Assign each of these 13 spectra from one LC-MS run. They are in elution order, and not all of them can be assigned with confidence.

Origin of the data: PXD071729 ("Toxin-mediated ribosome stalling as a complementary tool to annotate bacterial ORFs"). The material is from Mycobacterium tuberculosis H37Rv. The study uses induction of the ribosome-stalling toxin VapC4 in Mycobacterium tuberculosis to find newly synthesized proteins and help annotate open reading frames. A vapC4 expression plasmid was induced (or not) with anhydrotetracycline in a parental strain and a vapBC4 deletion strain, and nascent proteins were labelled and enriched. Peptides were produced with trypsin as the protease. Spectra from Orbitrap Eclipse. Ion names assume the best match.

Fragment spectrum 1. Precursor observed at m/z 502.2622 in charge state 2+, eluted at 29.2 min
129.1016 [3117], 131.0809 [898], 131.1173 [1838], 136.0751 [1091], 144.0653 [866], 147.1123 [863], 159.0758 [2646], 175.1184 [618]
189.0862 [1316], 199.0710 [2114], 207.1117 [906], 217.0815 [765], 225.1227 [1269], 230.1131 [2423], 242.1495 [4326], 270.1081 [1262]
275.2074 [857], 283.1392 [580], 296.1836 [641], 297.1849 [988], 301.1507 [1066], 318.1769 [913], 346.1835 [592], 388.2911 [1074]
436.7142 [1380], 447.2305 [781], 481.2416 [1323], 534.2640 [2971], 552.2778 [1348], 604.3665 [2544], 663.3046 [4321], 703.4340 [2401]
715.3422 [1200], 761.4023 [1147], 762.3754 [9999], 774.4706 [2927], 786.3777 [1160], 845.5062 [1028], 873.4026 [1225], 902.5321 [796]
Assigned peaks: 175.1184: y(1)+; 346.1835: y(4)+; 447.2305: y(5)+; 534.2640: y(6)+; 663.3046: y(7)+; 762.3754: y(8)+; 242.1495: b(2)+; 873.4026: y(9)-NH3+; 436.7142: y(9)-H2O++; 225.1227: b(2)-NH3+
Candidates, best first:
* LQVESTGGGR (confidence 99%)
Calculated monoisotopic mass: 1002.5094 Da; Error: +0.4 ppm; Bonds covered: 6 of 9; Taxon: Mycobacterium tuberculosis; Observed mass: 1002.510 Da
Looks chimeric with: TGAAVTDIKK/2 at m/z 502.29, with 147.1123: y(1)+; 159.0758: b(2)+; 230.1131: b(3)+; 275.2074: y(2)+; 301.1507: b(4)+; 388.2911: y(3)+; 604.3665: y(5)+; 703.4340: y(6)+; 774.4706: y(7)+; 845.5062: y(8)+; 902.5321: y(9)+

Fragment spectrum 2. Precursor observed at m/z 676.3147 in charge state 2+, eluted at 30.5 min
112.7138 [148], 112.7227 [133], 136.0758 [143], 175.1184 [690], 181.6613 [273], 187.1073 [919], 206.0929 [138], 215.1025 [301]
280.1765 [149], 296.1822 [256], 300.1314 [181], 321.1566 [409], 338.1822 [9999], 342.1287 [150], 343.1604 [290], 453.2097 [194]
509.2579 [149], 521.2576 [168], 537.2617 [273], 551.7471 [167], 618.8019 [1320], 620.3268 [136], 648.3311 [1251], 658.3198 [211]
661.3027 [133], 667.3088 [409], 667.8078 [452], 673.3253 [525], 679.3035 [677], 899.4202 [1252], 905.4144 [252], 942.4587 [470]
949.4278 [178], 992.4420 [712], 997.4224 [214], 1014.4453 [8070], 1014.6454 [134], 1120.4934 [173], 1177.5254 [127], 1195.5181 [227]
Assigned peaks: 175.1184: y(1)+; 338.1822: y(2)+; 453.2097: y(3)+; 679.3035: y(5)+; 618.8019: y(10)++; 215.1025: b(2)+; 343.1604: b(3)+; 673.3253: b(6)+; 899.4202: b(8)+; 1014.4453: b(9)+; 321.1566: y(2)-NH3+; 905.4144: y(7)-NH3+; 992.4420: y(8)-NH3+; 1120.4934: y(9)-NH3+; 997.4224: b(9)-NH3+; 187.1073: a(2)+; 667.3088: parent-H2O++; 667.8078: parent-NH3++; 342.1287: int PED; 136.0758: immonium Y
Candidates, best first:
* DVQSSRPEDYR (confidence 99%)
Calculated monoisotopic mass: 1350.6164 Da; Error: -1.2 ppm; Bonds covered: 7 of 10; Taxon: Mycobacterium tuberculosis; Observed mass: 1350.615 Da

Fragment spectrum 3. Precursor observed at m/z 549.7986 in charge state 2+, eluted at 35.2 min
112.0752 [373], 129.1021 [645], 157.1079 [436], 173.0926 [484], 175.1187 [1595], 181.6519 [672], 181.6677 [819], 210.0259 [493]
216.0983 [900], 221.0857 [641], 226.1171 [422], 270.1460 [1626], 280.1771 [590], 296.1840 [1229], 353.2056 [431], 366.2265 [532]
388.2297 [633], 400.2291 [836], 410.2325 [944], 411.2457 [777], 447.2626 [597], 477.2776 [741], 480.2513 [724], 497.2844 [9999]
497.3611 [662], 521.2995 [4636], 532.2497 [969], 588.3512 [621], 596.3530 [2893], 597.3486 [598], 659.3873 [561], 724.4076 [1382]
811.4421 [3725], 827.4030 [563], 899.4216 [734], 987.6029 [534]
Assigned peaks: 175.1187: y(1)+; 400.2291: y(3)+; 497.2844: y(4)+; 596.3530: y(5)+; 724.4076: y(6)+; 811.4421: y(7)+; 157.1079: y(1)-H2O+; 480.2513: y(4)-NH3+; 270.1460: b(3)-H2O+; 216.0983: int SQ; 226.1171: int PQ
Candidates, best first:
* SSISQVPPQR (confidence 99%)
Calculated monoisotopic mass: 1097.5829 Da; Error: -0.2 ppm; Bonds covered: 6 of 9; Taxon: Mycobacterium tuberculosis; Observed mass: 1097.583 Da

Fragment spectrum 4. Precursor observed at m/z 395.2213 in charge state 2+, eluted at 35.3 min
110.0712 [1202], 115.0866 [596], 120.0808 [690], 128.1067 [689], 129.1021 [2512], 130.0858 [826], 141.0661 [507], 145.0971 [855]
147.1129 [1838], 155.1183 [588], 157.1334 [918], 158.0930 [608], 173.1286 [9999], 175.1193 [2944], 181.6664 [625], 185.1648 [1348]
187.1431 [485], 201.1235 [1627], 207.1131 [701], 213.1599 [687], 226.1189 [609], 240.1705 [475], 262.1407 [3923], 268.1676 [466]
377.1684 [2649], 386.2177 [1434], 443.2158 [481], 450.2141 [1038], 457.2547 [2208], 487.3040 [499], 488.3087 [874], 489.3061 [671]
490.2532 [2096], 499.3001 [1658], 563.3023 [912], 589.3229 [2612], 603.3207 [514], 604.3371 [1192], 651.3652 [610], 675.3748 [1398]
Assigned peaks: 147.1129: y(1)+; 262.1407: y(2)+; 377.1684: y(3)+; 490.2532: y(4)+; 589.3229: y(5)+; 201.1235: b(2)+; 129.1021: y(1)-H2O+; 130.0858: y(1)-NH3+; 173.1286: a(2)+; 386.2177: parent-H2O++; 185.1648: int VL-CO; 213.1599: int VL; 443.2158: int VLDD
Candidates, best first:
* TVVLDDK (confidence 99%)
Calculated monoisotopic mass: 788.4280 Da; Error: +0.1 ppm; Bonds covered: 5 of 6; Taxon: Mycobacterium tuberculosis; Observed mass: 788.428 Da

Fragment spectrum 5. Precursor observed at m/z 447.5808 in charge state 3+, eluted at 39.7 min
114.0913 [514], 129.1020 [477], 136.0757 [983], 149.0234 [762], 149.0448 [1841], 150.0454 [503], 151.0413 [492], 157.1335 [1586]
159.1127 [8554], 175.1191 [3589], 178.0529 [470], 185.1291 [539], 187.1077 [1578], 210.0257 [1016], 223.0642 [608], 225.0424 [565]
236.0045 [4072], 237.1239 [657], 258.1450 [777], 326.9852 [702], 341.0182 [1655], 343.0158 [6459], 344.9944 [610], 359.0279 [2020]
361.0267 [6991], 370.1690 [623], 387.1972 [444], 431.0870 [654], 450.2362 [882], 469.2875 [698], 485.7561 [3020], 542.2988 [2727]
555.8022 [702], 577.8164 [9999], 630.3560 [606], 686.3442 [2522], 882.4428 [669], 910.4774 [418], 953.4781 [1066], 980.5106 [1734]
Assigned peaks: 175.1191: y(1)+; 387.1972: y(3)+; 686.3442: y(6)+; 450.2362: y(8)++; 485.7561: y(9)++; 542.2988: y(10)++; 577.8164: y(11)++; 187.1077: b(2)+; 258.1450: b(3)+; 370.1690: y(3)-NH3+; 882.4428: y(8)-NH3+; 953.4781: y(9)-NH3+; 159.1127: a(2)+; 157.1335: int AL-CO; 185.1291: int AL
Candidates, best first:
* SVALAGRPTTPDR (confidence 99%)
Calculated monoisotopic mass: 1339.7208 Da; Error: -0.2 ppm; Bonds covered: 7 of 12; Taxon: Mycobacterium tuberculosis; Observed mass: 1339.721 Da

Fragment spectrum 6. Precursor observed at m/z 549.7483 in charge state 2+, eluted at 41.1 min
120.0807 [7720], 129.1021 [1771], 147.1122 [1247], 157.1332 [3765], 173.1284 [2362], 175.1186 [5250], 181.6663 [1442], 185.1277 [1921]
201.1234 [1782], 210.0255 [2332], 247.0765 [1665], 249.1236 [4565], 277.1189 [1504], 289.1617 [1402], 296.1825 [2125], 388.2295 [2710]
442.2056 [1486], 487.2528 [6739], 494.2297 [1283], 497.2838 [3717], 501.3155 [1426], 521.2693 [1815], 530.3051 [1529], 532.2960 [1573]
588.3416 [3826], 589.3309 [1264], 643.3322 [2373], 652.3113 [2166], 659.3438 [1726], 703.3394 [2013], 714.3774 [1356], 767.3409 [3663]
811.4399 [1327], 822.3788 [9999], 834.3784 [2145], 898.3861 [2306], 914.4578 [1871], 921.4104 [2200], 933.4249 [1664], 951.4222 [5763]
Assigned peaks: 175.1186: y(1)+; 494.2297: y(4)+; 652.3113: y(6)+; 767.3409: y(7)+; 898.3861: y(8)+; 201.1234: b(2)+; 703.3394: y(7)-CH4SO+; 834.3784: y(8)-CH4SO+; 921.4104: y(9)-CH4SO+; 173.1284: a(2)+
Candidates, best first:
* LSMDSAAM(+15.99)TR (confidence 99%)
Calculated monoisotopic mass: 1097.4845 Da; Error: -2.3 ppm; Bonds covered: 5 of 9; Taxon: Mycobacterium tuberculosis; Observed mass: 1097.482 Da

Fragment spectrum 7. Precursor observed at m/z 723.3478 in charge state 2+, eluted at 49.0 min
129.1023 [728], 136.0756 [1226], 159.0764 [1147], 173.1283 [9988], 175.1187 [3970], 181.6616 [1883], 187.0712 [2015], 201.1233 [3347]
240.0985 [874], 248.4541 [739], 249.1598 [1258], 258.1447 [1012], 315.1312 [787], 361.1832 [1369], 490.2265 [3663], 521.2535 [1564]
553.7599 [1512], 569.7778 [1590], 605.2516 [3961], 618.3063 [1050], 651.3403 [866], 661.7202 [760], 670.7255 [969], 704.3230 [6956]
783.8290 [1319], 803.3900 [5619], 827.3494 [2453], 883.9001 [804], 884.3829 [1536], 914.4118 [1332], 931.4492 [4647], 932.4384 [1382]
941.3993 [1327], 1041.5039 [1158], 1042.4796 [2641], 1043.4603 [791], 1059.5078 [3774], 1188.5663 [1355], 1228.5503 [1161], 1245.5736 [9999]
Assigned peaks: 175.1187: y(1)+; 361.1832: y(3)+; 490.2265: y(4)+; 605.2516: y(5)+; 704.3230: y(6)+; 803.3900: y(7)+; 931.4492: y(8)+; 1059.5078: y(9)+; 1245.5736: y(11)+; 201.1233: b(2)+; 258.1447: b(3)+; 1041.5039: y(9)-H2O+; 1042.4796: y(9)-NH3+; 521.2535: y(9)-H2O++; 1228.5503: y(11)-NH3+; 173.1283: a(2)+; 159.0764: int GE-CO; 187.0712: int GE; 315.1312: int GEQ
Candidates, best first:
* TVGEQQVVDEADR (confidence 99%)
Calculated monoisotopic mass: 1444.6794 Da; Error: +1.1 ppm; Bonds covered: 10 of 12; Taxon: Mycobacterium tuberculosis; Observed mass: 1444.681 Da

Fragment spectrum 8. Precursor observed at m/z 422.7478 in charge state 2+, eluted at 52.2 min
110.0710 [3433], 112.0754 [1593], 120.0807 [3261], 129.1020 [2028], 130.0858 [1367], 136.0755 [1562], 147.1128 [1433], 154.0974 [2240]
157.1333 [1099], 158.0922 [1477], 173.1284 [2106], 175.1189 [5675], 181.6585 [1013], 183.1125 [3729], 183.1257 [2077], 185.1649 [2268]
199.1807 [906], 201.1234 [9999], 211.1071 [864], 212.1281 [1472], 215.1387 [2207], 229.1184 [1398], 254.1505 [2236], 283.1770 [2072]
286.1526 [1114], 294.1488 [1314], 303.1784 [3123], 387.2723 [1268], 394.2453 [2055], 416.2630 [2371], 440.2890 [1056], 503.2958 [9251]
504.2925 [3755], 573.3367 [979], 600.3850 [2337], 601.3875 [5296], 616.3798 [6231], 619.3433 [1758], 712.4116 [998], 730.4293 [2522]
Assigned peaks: 175.1189: y(1)+; 303.1784: y(3)+; 416.2630: y(4)+; 503.2958: y(5)+; 616.3798: y(6)+; 229.1184: b(2)+; 158.0922: y(1)-NH3+; 286.1526: y(3)-NH3+; 211.1071: b(2)-H2O+; 201.1234: a(2)+
Candidates, best first:
* EVISIAGR (confidence 99%)
Calculated monoisotopic mass: 843.4814 Da; Error: -0.4 ppm; Bonds covered: 5 of 7; Taxon: Mycobacterium tuberculosis; Observed mass: 843.481 Da

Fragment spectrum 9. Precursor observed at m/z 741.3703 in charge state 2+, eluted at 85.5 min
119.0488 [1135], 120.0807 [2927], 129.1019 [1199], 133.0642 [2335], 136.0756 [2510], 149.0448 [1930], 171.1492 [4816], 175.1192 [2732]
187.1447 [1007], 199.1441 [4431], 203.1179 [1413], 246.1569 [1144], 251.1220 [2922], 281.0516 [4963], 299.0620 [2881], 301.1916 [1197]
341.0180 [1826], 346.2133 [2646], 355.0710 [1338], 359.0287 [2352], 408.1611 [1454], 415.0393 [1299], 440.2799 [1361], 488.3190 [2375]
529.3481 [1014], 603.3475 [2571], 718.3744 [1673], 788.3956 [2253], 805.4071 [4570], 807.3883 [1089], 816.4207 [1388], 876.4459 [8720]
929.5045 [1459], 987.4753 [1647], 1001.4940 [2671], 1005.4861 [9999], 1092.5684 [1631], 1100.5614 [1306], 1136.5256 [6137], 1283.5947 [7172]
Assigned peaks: 175.1192: y(1)+; 488.3190: y(4)+; 603.3475: y(5)+; 718.3744: y(6)+; 805.4071: y(7)+; 876.4459: y(8)+; 1005.4861: y(9)+; 1136.5256: y(10)+; 1283.5947: y(11)+; 199.1441: b(2)+; 346.2133: b(3)+; 987.4753: y(9)-H2O+; 171.1492: a(2)+; 408.1611: int FME; 120.0807: immonium F
Candidates, best first:
* VVFMEASDDTLVR (confidence 99%)
Calculated monoisotopic mass: 1480.7232 Da; Error: +1.9 ppm; Bonds covered: 9 of 12; Taxon: Mycobacterium tuberculosis; Observed mass: 1480.726 Da
Looks chimeric with: SSITYIDGDAGILR/2 at m/z 740.89, with 529.3481: y(5)+; 816.4207: y(8)+; 929.5045: y(9)+; 1092.5684: y(10)+

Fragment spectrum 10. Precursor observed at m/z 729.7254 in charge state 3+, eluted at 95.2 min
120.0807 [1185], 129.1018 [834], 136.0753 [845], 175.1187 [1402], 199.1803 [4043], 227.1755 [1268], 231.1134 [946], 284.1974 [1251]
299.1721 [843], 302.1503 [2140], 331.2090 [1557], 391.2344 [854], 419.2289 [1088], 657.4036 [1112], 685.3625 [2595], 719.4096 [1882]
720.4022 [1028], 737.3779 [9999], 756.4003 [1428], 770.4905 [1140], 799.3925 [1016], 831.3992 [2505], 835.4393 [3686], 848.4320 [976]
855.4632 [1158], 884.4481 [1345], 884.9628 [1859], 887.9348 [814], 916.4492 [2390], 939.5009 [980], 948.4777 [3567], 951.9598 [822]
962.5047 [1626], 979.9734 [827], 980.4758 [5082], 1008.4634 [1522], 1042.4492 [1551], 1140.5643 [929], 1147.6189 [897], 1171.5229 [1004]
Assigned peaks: 175.1187: y(1)+; 962.5047: y(9)+; 1147.6189: y(11)+; 737.3779: y(14)++; 835.4393: y(16)++; 884.9628: y(17)++; 419.2289: b(4)+; 231.1134: b(2)-H2O+; 302.1503: b(3)-H2O+; 391.2344: a(4)+; 120.0807: immonium F
Candidates, best first:
* FTAVVPVPNDGKGAELVFNGR (confidence 90%)
Calculated monoisotopic mass: 2186.1484 Da; Error: +2.7 ppm; Bonds covered: 6 of 20; Taxon: Mycobacterium tuberculosis; Observed mass: 2186.154 Da
Looks chimeric with: LLGAGITSDAFHM(+15.99)VAPAADGVR/3 at m/z 729.04, with 227.1755: b(2)+; 284.1974: b(3)+; 331.2090: y(3)+; 685.3625: y(7)+; 756.4003: y(8)+; 855.4632: y(9)+

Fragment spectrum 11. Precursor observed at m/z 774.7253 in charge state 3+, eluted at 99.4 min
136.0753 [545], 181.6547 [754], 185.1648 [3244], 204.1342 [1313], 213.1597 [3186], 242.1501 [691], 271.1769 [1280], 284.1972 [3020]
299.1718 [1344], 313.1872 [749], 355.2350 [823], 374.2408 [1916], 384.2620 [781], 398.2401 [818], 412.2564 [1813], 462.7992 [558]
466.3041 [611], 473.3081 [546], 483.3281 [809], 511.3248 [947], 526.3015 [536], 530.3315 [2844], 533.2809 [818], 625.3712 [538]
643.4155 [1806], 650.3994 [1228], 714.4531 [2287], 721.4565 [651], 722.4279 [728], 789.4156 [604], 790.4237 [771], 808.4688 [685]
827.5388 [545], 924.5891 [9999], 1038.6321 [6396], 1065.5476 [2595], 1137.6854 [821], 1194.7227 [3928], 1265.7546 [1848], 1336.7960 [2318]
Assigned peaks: 650.3994: y(6)+; 808.4688: y(8)+; 1065.5476: y(10)+; 533.2809: y(10)++
Candidates, best first:
* GTC(+57.02)AVELNLDAIPC(+57.02)SAPLPAPR (confidence 60%)
Observed mass: 2321.154 Da
Looks chimeric with: LVAAGVNPIALGVGIGK/2 at m/z 774.98, with 204.1342: y(2)+; 213.1597: b(2)+; 284.1972: b(3)+; 355.2350: b(4)+; 374.2408: y(4)+; 412.2564: b(5)+; 473.3081: y(5)+; 511.3248: b(6)+; 530.3315: y(6)+; 625.3712: b(7)+; 643.4155: y(7)+; 714.4531: y(8)+; 827.5388: y(9)+; 924.5891: y(10)+; 1038.6321: y(11)+; 1194.7227: y(13)+; 1265.7546: y(14)+; 1336.7960: y(15)+

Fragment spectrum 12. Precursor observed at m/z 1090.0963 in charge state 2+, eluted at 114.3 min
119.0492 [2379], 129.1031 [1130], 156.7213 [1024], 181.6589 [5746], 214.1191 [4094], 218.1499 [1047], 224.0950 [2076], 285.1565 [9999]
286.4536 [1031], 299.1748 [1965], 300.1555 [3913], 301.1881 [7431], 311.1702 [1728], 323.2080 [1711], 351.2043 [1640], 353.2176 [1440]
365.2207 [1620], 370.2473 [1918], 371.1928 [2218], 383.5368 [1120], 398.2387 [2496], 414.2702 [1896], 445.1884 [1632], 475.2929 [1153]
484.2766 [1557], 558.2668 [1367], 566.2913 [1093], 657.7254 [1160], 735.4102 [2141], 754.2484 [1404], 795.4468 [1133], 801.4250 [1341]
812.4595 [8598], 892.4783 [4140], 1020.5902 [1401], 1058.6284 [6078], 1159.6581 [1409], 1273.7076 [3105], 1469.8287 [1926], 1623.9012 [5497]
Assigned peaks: 301.1881: y(3)+; 414.2702: y(4)+; 300.1555: b(3)+; 484.2766: b(5)+; 129.1031: y(1)-H2O+
Candidates, best first:
* LGELAVEAGLDEDLLQVLPGK (confidence 60%)
Observed mass: 2178.178 Da

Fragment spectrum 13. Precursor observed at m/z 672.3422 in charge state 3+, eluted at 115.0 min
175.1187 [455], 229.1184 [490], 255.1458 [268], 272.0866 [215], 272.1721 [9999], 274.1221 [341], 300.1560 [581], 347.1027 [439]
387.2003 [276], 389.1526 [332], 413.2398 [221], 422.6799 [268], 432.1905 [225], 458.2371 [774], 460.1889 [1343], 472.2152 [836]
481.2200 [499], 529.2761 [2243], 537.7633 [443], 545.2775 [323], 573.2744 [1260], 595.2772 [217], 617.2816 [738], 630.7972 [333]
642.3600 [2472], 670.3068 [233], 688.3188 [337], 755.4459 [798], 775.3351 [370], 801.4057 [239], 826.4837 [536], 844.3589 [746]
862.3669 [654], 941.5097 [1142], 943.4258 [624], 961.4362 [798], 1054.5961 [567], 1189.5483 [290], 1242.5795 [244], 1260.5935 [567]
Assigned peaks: 175.1187: y(1)+; 272.1721: y(2)+; 387.2003: y(3)+; 458.2371: y(4)+; 529.2761: y(5)+; 642.3600: y(6)+; 755.4459: y(7)+; 826.4837: y(8)+; 941.5097: y(9)+; 1054.5961: y(10)+; 274.1221: b(2)+; 389.1526: b(3)+; 460.1889: b(4)+; 573.2744: b(5)+; 775.3351: b(7)+; 862.3669: b(8)+; 961.4362: b(9)+; 1189.5483: b(11)+; 1260.5935: b(12)+; 255.1458: y(2)-NH3+; 844.3589: b(8)-H2O+; 943.4258: b(9)-H2O+; 1242.5795: b(12)-H2O+; 432.1905: a(4)+; 545.2775: a(5)+; 229.1184: int LD; 300.1560: int DAI; 347.1027: int C(+57.02)DA; 413.2398: int LDAL
Candidates, best first:
* IC(+57.02)DAISDSVLDALLAADPR (confidence 99%)
Calculated monoisotopic mass: 2014.0041 Da; Error: +0.3 ppm; Bonds covered: 16 of 18; Taxon: Mycobacterium tuberculosis; Observed mass: 2014.005 Da